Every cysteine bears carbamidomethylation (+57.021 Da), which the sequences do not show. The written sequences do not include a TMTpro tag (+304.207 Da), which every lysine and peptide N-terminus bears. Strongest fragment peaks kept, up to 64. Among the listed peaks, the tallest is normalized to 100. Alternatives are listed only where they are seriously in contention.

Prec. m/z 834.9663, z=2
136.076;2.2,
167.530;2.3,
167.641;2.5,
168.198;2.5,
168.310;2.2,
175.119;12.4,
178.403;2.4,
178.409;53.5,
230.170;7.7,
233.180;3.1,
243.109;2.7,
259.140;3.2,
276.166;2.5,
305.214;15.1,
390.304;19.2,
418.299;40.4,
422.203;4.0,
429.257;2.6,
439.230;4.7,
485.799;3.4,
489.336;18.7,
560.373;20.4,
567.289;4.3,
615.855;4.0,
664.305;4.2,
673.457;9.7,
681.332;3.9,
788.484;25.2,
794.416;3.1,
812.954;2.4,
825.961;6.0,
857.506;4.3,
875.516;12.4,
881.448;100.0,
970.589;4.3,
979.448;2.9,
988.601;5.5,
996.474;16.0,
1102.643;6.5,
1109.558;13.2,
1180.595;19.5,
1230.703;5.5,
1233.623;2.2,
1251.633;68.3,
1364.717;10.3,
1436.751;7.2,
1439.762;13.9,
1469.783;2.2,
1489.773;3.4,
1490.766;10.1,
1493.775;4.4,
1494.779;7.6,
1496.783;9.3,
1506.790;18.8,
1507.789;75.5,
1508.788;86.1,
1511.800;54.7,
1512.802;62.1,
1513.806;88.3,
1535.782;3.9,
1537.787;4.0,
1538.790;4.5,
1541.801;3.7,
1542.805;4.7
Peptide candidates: {"IAAIDSLNQYTR": "99%"}
Elemental formula: C67[13C]7H122N18[15N]2O23
Precursor mass error: +0.8 ppm
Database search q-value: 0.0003
Species: Homo sapiens
Stretches of unproven order: none
Ion assignments:
* 136.076 = imm(Y)
* 175.119 = y1
* 243.109 = internal NQ
* 259.140 = y2-NH3
* 276.166 = y2
* 305.214 = cleaved tag
* 390.304 = a1
* 418.299 = b1
* 422.203 = y3-NH3
* 439.230 = y3
* 489.336 = b2
* 560.373 = b3
* 567.289 = y4
* 664.305 = y5-NH3
* 673.457 = b4
* 681.332 = y5
* 788.484 = b5
* 794.416 = y6
* 825.961 = prec-H2O^2
* 857.506 = b6-H2O
* 875.516 = b6
* 881.448 = y7
* 970.589 = b7-H2O
* 979.448 = y8-NH3
* 988.601 = b7
* 996.474 = y8
* 1102.643 = b8
* 1109.558 = y9
* 1180.595 = y10
* 1230.703 = b9
* 1233.623 = y11-H2O
* 1251.633 = y11

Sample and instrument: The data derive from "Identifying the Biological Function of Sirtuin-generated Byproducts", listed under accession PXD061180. Sampled organism(s): Homo sapiens. Experimental condition: strain: HCT116; material: cell lysate; extract: soluble fraction after 48-58 °C heat gradient; multiplexed treatments: water control, O-acetyl-ADP-ribose, ADP-ribose, nicotinamide, NAD, AMP (1 mM each). The proteins had been digested by trypsin. Acquisition details: instrument Orbitrap Fusion Lumos, fragmentation HCD.